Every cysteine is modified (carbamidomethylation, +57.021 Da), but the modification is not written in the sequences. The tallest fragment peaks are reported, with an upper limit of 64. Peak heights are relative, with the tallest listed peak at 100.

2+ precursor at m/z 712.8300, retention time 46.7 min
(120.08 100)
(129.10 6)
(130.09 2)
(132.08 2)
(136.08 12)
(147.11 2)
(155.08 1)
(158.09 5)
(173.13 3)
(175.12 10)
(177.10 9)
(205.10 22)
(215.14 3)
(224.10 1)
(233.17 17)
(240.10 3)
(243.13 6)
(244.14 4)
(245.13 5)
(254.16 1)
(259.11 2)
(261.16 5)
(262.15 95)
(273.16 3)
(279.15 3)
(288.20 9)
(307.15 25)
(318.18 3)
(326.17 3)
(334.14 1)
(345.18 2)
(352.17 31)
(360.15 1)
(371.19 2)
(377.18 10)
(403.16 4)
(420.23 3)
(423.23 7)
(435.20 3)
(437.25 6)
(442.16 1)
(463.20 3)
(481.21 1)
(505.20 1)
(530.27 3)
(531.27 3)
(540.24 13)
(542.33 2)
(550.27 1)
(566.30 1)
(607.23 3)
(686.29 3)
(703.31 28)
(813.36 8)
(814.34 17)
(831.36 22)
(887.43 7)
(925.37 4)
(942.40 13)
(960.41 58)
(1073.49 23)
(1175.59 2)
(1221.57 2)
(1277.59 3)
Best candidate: FGFIEQYYDSR
Certainty: near certain, 99%
Modifications: none | Theoretical neutral mass: 1423.6408 Da | Backbone bonds with an ion: 10 of 10 | Observed mass: 1423.645 Da
Labelled peaks:
imm(F)	120.08
imm(Y)	136.08
y(1)-NH3	158.09
y(1)	175.12
a(2)	177.10
b(2)	205.10
int IE-CO	215.14
int FI-CO	233.17
int IE	243.13
y(2)-H2O	244.14
y(2)-NH3	245.13
int FI	261.16
y(2)	262.15
int GFI	318.18
b(3)	352.17
y(3)-NH3	360.15
int IEQ	371.19
y(3)	377.18
int YYD	442.16
y(4)	540.24
y(5)-NH3	686.29
y(5)	703.31
y(6)-H2O	813.36
y(6)-NH3	814.34
y(6)	831.36
y(7)-H2O	942.40
y(7)	960.41
y(8)	1073.49
y(10)	1277.59

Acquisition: The sample material stems from Homo sapiens. The data were collected using HCD fragmentation.